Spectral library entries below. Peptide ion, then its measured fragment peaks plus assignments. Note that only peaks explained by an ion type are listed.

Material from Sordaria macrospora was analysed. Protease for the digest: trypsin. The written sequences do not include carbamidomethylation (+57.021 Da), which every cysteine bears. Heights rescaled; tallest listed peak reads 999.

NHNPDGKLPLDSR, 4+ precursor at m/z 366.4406
110.07 68 immonium H
158.09 86 y1-NH3
175.12 156 y1
183.15 34 internal LP-CO
185.09 21 internal PD-CO
186.12 156 internal GK
211.14 15 internal LP
213.09 41 internal PD
234.10 24 b2-H2O
235.08 193 b2-NH3
244.14 20 y2-H2O
245.12 47 y2-NH3
252.11 706 b2
262.15 999 y2
294.16 61 y5^2
299.21 90 internal GKL
301.15 17 internal DGK
348.14 51 b3-H2O
349.13 117 b3-NH3
359.17 79 y3-H2O
360.15 22 y3-NH3
373.17 17 b7-H2O^2
377.18 786 y3
398.21 33 internal PDGK
414.24 45 internal DGKL
438.72 44 b8^2
490.26 135 y4
569.31 23 y5-H2O
587.31 675 y5
700.40 164 y6
745.33 21 b7-H2O
746.33 41 b7-NH3
858.42 166 b8-H2O
Confidence in the match: 0.98

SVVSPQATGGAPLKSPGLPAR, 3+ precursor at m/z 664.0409
159.11 999 a2
175.12 89 y1
187.11 965 b2
198.12 46 internal PQ-CO
226.12 281 internal PQ
268.17 36 b3-H2O
286.18 250 b3
297.16 172 internal PQA
305.69 40 y6^2
313.15 38 internal SPQ
339.24 64 internal PLK
343.21 172 y3
355.20 36 b4-H2O
373.21 109 b4
384.19 66 internal SPQA
513.31 51 y5
518.32 41 y10^2
610.37 537 y6
696.90 181 y15^2
697.40 884 y7
809.46 432 y17^2
825.49 167 y8
844.46 37 y18-NH3^2
852.97 226 y18^2
902.50 83 y19^2
1035.63 785 y10
1220.71 287 y13
1321.76 389 y14
1392.79 173 y15
1503.83 189 y16-NH3
1520.85 182 y16
1599.88 59 y17-H2O
1600.87 81 y17-NH3
Confidence in the match: 0.99

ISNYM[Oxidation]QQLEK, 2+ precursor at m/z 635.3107
101.07 239 immonium Q
129.10 653 y1-H2O
130.09 510 y1-NH3
136.08 441 immonium Y
147.11 872 y1
173.13 835 a2
201.12 614 b2
202.08 380 internal SN
250.12 413 internal NY-CO
257.12 96 internal QQ
258.14 431 y2-H2O
276.10 96 internal M[Oxidation]Q
276.16 280 y2
278.11 78 internal NY
297.16 126 b3-H2O
315.17 202 b3
389.24 418 y3
450.24 84 a4
478.23 406 b4
500.27 109 y4-NH3
512.18 83 internal SNYM[Oxidation]
517.30 325 y4
578.76 89 y9^2
627.34 109 y5-H2O
628.33 307 y5-NH3
645.36 460 y5
728.39 596 y6-CH4SO
792.39 937 y6
891.46 511 y7-CH4SO
955.45 963 y7
1005.50 604 y8-CH4SO
1069.50 608 y8
1092.53 510 y9-CH4SO
1139.49 146 y9-NH3
1156.52 999 y9
Confidence in the match: 0.99